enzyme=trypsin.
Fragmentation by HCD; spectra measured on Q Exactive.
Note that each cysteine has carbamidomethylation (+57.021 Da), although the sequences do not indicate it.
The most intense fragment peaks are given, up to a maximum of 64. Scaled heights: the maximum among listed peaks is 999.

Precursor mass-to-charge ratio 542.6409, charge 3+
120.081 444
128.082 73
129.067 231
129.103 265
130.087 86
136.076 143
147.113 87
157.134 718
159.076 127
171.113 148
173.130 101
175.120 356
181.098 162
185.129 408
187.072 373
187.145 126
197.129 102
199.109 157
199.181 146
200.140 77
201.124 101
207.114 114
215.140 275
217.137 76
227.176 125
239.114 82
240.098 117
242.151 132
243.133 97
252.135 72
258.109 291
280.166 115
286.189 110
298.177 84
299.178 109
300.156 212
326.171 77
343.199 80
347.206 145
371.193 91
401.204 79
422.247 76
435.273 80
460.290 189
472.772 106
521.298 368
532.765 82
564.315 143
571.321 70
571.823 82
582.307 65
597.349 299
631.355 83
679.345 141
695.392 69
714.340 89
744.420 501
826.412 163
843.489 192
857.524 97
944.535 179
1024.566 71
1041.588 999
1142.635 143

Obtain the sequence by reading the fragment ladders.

A neutral mass of 1624.901 Da follows from the precursor at m/z 542.6409 with charge 3+.

y ions: C-terminus first, starting mass water plus a proton (19.018):
y1 175.120: +156.102 = R
y3 347.206: +172.086 = a gap (could be A + T, in either order)
y4 460.290: +113.084 = L/I
y5 597.349: +137.059 = H
y6 744.420: +147.071 = F
y7 843.489: +99.069 = V
y8 944.535: +101.046 = T
y9 1041.588: +97.053 = P
y10 1142.635: +101.047 = T
What is left from the last y ion to MH+: 483.27 = an unresolved gap

Stepping through the b ions from the N-terminus, beginning from a proton (1.007):
b2 185.129: +184.122 = a gap (could be A + L/I, in either order)
b3 242.151: +57.022 = G
b4 371.193: +129.042 = E

Joining the ladders at b 371.193 and y 1142.635: 113.09 = L/I

From these steps alone: [184.122 Da]GELTPTVFHL[172.086 Da]R. L = Leu or Ile.

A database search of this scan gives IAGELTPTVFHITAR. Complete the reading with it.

IA weighs 184.121, for the gap of 184.122.
TA weighs 172.085, for the gap of 172.086.
Its calculated mass is 1624.894 Da, and the precursor gives 1624.901.

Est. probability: 0.99
Fragment matches: immonium F 120.081; internal AG 129.067; a2 157.134; internal GE-CO 159.076; internal TP-CO 171.113; internal TV-CO 173.130; y1 175.120; internal TP-H2O 181.098; b2 185.129; internal GE 187.072; internal LT-CO 187.145; internal LT-H2O 197.129; internal TP 199.109; internal TV 201.124; internal LT 215.140; internal AGE-H2O 240.098; b3 242.151; internal EL 243.133; internal AGE 258.109; internal PTV-H2O 280.166; internal PTV 298.177; y5++ 299.178; internal GEL 300.156; a4 343.199; y3 347.206; b4 371.193; internal GELT 401.204; y7++ 422.247; y4 460.290; y8++ 472.772; y9++ 521.298; y10++ 571.823; internal PTVFH 582.307; y5 597.349; b12-H2O++ 631.355; internal PTVFHI 695.392; y6 744.420; y7 843.489; y8 944.535; y9-NH3 1024.566; y9 1041.588; y10 1142.635
Probably mixed in: QQFDEFLR [z=2] - y3 435.273; y4 564.315; y5 679.345; y6 826.412